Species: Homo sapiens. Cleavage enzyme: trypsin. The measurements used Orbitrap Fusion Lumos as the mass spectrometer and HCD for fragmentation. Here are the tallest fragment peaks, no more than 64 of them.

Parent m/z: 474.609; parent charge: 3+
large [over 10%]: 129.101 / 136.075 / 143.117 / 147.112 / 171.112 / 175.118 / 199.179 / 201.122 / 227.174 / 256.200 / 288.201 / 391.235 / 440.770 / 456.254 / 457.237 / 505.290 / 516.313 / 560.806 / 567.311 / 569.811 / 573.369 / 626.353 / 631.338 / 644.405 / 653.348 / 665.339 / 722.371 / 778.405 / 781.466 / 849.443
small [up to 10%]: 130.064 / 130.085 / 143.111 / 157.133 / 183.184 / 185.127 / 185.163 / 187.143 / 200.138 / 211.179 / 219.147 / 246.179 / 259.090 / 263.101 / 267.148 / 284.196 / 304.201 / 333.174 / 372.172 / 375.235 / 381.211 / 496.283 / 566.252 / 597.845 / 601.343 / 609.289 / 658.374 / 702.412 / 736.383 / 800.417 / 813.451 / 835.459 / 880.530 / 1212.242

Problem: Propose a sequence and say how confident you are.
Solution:
1. [Carbamidomethyl]-LIEEVHAVVTVR | 0.90

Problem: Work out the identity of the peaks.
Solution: 143.117 a1+, 171.112 b1+, 175.118 y1+, 201.122 internal-VT, 256.200 a2+, 259.090 internal-EE, 284.196 b2+, 372.172 internal-IEE, 375.235 y3+, 391.235 y7++, 440.770 y8++, 496.283 y9-H2O++, 505.290 y9++, 560.806 y10-H2O++, 569.811 y10++, 573.369 y5+, 626.353 y11++, 644.405 y6+, 778.405 b6+, 781.466 y7+, 849.443 b7+, 880.530 y8+

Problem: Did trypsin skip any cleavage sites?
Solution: There are none.

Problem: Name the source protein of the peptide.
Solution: AP-2 complex subunit sigma (AP2S1, P53680), residues 31 to 42.

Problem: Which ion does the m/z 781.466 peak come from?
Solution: What appears at m/z 781.466 is y7+, namely the last 7 residues (HAVVTVR), charge 1+.